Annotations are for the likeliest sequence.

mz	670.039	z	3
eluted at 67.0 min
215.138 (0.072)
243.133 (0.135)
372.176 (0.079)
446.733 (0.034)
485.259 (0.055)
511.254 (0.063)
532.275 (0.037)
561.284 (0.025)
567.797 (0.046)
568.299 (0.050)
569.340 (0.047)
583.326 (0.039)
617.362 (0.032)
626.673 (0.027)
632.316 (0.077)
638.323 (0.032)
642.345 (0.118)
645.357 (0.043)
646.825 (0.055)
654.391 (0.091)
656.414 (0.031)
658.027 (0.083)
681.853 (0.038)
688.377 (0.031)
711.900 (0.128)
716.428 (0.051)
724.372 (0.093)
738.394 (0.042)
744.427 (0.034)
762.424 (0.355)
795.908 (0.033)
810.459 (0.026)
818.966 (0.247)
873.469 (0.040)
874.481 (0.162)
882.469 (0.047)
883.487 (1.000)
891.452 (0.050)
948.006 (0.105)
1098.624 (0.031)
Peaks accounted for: y10 2+ = 569.34, y12 2+ +GL = 654.39, y13 2+ +D = 711.90, y14 2+ +T = 762.42, y15 2+ +L = 818.97, y16 2+ +Q(deam) = 883.49, y17 2+ +E = 948.01, b2 +LE = 243.13, b3 +Q(deam) = 372.18, b4 +L = 485.26, y11-NH3 2+ = 617.36, y15-NH3 2+ = 810.46, y16-H2O 2+ = 874.48, b5-H2O = 568.30, a2 = 215.14
Likeliest peptide: LEQ(deam)LTDGLVTHSLEPVKK - 0.90
Modified residues: deamidation on Q3 | Formula: C89H150N22O30 | Share of listed intensity explained: 68% | Bond coverage: 7 of 17 | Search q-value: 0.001 | Precursor neutral mass: 2007.095 Da

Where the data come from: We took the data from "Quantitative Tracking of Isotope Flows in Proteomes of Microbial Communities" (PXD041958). The sample: organism: acid mine drainage microbial community; material: biofilm; time: time point 0; setting: laboratory bioreactor, 40 °C, aerobic. The protein sample was treated with trypsin for digestion. Spectra from LTQ Orbitrap Velos, fragmentation method CID.